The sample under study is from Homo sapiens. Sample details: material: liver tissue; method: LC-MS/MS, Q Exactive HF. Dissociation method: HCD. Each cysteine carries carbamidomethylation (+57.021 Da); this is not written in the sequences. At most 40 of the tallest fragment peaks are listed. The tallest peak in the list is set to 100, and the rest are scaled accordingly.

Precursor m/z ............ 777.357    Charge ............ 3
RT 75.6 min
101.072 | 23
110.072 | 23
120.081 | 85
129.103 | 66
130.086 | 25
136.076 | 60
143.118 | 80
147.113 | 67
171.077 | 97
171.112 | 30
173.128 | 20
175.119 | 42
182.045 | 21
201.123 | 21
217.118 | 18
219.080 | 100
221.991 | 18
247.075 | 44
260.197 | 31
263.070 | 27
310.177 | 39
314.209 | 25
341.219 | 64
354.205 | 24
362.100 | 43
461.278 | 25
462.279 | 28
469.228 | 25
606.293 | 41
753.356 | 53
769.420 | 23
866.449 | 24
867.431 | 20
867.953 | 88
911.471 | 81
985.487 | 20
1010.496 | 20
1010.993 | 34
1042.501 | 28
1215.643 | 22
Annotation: 101.072 [immonium Q], 120.081 [immonium F], 129.103 [y1-H2O], 130.086 [y1-NH3], 136.076 [immonium Y], 147.113 [y1], 219.080 [a2], 247.075 [b2], 260.197 [y2], 263.070 [int(DM[Oxidation])], 362.100 [b3], 606.293 [y5], 753.356 [y6], 866.449 [y7], 867.953 [y14(2+)], 911.471 [y15(2+)], 1010.496 [y17-CH4SO(2+)], 1010.993 [y17-CH4SO(2+)+i], 1042.501 [y17(2+)]
Peptide: DMDM[Oxidation]SPLRPQNYLFGCELK
P(correct): 99%
Monoisotopic mass: 2329.0541 Da
Explained intensity: 58%
Protein's organism: Homo sapiens
Observed mass: 2329.049 Da
Order taken from the database: D1-M2, P6-Y12, G15-E17